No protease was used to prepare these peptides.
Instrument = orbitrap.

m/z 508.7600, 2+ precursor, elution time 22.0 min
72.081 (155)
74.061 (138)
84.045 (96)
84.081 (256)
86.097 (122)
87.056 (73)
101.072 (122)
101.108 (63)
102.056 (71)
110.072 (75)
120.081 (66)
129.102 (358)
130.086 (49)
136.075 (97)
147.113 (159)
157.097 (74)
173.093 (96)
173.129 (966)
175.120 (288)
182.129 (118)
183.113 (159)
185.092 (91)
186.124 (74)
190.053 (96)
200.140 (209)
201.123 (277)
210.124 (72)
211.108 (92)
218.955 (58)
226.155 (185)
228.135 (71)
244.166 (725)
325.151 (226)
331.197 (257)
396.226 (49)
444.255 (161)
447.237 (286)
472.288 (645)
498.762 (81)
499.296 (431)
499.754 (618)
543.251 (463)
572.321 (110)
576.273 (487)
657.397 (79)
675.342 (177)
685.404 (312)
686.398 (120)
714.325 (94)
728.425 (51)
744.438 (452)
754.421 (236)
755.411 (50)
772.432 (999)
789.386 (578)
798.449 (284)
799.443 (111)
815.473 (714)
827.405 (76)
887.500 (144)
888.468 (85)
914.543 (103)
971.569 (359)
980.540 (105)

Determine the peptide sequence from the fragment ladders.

The precursor sits at m/z 508.7600 with charge 2+, so the neutral mass is 1015.505 Da.

y series read C-terminus first; origin at water plus a proton (19.018):
y1 175.120: +156.102 = R
y 447.237: +272.117 = a gap, not read here
y 576.273: +129.036 = E
y 675.342: +99.069 = V
y 789.386: +114.044 = N
y 888.468: +99.082 = V
Step from the last y ion to MH+: 128.04 = Q

Combined: QVNVE<gap 272.117>R. These steps give only the mass of each gap.

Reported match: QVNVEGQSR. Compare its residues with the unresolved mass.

272.117: GQS, 272.112 by calculation
Its calculated mass is 1015.505 Da, and the precursor gives 1015.505.

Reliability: firm
Ions assigned:
* 499.75 = parent-H2O^2
* 789.39 = y7
* 576.27 = y5
* 175.12 = y1
* 447.24 = y4
* 325.15 = b3-NH3
* 200.14 = a2
* 675.34 = y6
* 72.08 = imm. V
* 101.07 = a1
* 84.05 = imm. E-H2O
* 211.11 = b2-NH3
* 888.47 = y8
* 87.06 = imm. N
* 210.12 = b2-H2O
* 102.06 = imm. E
* 228.14 = b2
Likely co-fragmented peptide: TVSRIQSPK [z=2] - y1 147.11, b2 201.12, y2 244.17, y3 331.20, b6 685.40, b7 772.43, y7 815.47, y8 914.54